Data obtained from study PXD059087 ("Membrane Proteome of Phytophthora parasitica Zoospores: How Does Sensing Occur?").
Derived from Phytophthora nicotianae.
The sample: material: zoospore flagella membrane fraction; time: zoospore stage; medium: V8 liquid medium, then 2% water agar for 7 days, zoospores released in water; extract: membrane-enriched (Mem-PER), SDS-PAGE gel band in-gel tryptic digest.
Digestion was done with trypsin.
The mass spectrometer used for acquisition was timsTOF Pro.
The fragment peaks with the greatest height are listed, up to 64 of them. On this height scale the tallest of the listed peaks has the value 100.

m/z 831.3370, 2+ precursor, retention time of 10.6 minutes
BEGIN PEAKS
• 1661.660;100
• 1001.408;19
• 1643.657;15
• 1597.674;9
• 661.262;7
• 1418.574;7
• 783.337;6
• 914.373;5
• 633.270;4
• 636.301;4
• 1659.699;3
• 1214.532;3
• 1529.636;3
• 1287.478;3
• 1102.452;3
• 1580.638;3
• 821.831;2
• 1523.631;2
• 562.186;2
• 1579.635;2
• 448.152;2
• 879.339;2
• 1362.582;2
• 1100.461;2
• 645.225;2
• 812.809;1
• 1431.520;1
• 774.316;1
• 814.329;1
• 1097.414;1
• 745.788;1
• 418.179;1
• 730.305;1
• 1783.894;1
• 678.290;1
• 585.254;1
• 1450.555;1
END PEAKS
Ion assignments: 636.301 (y6) | 783.337 (y7) | 914.373 (y8) | 1001.408 (y9) | 1100.461 (y10) | 1214.532 (y11) | 1418.574 (y13) | 448.152 (b4) | 562.186 (b5) | 661.262 (b6) | 879.339 (b8) | 1097.414 (b10) | 1529.636 (y14-NH3) | 633.270 (a6) | 1661.660 (p) | 418.179 (internal GM[Oxidation]NV)
First choice: DQGM[Oxidation]NVSMM[Oxidation]ADSTSR
Confidence: 0.99
Modifications: oxidation on M4 and oxidation on M9
Molecular formula: C61H104N20O28S3
Error: +6.2 ppm
Matched intensity: 75%
Bonds covered: 8 of 14
From protein: H(+)-transporting two-sector ATPase (AM587_10013361, W2I7V0)
Location: 342-356
Measured neutral mass: 1660.659 Da
Stretches of unproven order: D1-Q2, G3-M4, D11-R15